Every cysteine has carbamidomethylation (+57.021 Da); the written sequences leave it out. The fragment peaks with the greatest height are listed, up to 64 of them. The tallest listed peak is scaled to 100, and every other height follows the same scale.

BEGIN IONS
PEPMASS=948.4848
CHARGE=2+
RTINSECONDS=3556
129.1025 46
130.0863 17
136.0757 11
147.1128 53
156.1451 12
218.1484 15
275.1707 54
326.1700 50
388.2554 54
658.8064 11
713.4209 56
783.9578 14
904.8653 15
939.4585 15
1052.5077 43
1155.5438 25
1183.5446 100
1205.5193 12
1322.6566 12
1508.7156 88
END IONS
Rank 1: YVEERDFIMPLDLGAK [0.90]
Chemical formula: C86H134N20O26S
Calculated mass: 1894.9499 Da
Precursor mass error: +2.7 ppm
Share of listed intensity explained: 87%
Bonds covered: 6 of 15
Protein: D-2-hydroxyglutarate dehydrogenase, mitochondrial (D2HGDH, Q8N465)
Protein positions: 180-195
Taxon: Homo sapiens
Neutral mass: 1894.955 Da
Peak identities:
129.10  y1-H2O
130.09  y1-NH3
136.08  imm. Y
147.11  y1
218.15  y2
275.17  y3
326.17  internal PLD
388.26  y4
713.42  y7
1052.51  b8
1155.54  a9
1183.54  b9
1508.72  b12

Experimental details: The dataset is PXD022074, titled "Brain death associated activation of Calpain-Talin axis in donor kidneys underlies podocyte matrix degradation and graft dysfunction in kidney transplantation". Organism of origin: Homo sapiens. Recorded for this sample: run type: fraction series; material: kidney cortex biopsy, pooled; fraction: gel slice 13. The sample was digested using trypsin. MS instrument: Q Exactive HF.